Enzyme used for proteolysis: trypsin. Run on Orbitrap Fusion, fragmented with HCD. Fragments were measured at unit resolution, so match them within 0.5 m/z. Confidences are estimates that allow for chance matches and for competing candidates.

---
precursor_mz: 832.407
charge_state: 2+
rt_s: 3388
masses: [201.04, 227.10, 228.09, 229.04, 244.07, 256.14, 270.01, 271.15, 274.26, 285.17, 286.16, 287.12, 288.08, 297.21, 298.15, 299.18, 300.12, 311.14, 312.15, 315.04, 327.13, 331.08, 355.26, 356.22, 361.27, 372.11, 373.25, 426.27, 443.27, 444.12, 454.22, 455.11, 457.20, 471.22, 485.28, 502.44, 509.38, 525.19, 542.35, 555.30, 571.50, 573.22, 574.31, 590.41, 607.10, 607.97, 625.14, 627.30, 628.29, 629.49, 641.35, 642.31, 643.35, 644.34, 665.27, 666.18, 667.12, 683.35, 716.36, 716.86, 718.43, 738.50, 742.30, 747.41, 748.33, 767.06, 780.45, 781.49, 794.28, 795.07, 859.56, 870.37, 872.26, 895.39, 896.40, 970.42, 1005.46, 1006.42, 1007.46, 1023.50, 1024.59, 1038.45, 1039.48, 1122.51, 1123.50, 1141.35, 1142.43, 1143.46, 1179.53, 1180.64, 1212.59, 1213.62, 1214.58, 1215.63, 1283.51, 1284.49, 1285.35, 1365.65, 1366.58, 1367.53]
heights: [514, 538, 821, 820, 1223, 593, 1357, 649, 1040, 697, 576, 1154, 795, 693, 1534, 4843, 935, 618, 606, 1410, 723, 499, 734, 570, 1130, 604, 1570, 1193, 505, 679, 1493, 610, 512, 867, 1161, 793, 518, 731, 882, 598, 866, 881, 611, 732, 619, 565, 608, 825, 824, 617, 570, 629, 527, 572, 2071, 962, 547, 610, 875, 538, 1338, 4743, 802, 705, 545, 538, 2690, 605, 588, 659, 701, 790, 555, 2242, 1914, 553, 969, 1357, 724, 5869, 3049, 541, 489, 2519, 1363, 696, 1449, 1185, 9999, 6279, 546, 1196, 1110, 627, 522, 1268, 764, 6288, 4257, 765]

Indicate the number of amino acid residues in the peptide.
Its length is 14 residues.

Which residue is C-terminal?
It is arginine (R).

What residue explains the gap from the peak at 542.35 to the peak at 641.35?
The residue matching the gap of 99.00 is valine (V), residue mass 99.07.

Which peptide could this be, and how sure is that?
AVQWGVQDDYEVVR (prob. 0.99)

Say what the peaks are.
274.26 y2 +VR | 373.25 y3 +V | 665.27 y5 +YE | 780.45 y6 +D | 895.39 y7 +D | 1023.50 y8 +Q | 1122.51 y9 +V | 1179.53 y10 +G | 590.41 y10(2+) | 1365.65 y11 +W | 683.35 y11(2+) | 747.41 y12(2+) +Q | 299.18 b3 +AVQ | 485.28 b4 +W | 542.35 b5 +G | 641.35 b6 +V | 256.14 y2-18 | 355.26 y3-18 | 1005.46 y8-18 | 1006.42 y8-17 | 738.50 y12-18(2+) | 525.19 b5-17 | 457.20 a4 | 666.18 y5+i | 781.49 y6+i | 1007.46 y8-17+i | 1024.59 y8+i | 1123.50 y9+i | 1180.64 y10+i | 1366.58 y11+i

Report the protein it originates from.
Casein kinase II subunit alpha-4, chloroplastic (CKA4, O64816), residues 123 to 136 (shared; other genes: 2).

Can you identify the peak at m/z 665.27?
The identity of the m/z 665.27 peak is y5: the last 5 residues (YEVVR), charge 1+.

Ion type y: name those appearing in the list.
y2, y3, y5, y6, y7, y8, y9, y10, y11 and y12.